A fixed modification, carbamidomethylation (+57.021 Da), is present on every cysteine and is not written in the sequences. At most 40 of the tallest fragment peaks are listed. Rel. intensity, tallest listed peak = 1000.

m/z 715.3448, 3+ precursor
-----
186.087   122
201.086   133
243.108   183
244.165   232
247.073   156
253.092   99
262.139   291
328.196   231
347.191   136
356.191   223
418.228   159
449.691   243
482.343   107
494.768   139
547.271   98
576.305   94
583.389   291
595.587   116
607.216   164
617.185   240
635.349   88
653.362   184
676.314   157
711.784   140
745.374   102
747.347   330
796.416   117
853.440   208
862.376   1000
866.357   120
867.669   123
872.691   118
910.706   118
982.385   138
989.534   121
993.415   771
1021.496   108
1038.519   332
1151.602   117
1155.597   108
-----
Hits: {"LGGGAPSLAEANLMDAEEAAEK": "99%"}
Precursor error: +1.1 ppm; Organism: Mycolicibacterium smegmatis; Stretches of unproven order: L1-A5, P6-L8, A9-E10, A11-N12, A20-K22
Annotated peaks: y8 862.376; y9 993.415; b12 1038.519; y7 747.347; a5 328.196; b5 356.191; b10 853.440; b8 653.362; int(GGGA) 243.108; y4 418.228; y6 676.314; int(MD) 247.073; y3 347.191; int(AE) 201.086; int(AN) 186.087; b13 1151.602; b12-NH3 1021.496; y5 547.271; b8-H2O 635.349

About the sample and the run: organism=Mycolicibacterium smegmatis. Sample conditions: material: cells; genotype: CarD-FLAG; treatment: anhydrotetracycline induction; dose: 1 ng/mL anhydrotetracycline; time: exponential phase (6 h); medium: Middlebrook 7H9 with 0.2% glycerol and 0.05% Tween 80; extract: anti-FLAG immunoprecipitation eluate. Enzyme used for proteolysis: trypsin. How were the spectra acquired? On Orbitrap Fusion Lumos, using HCD.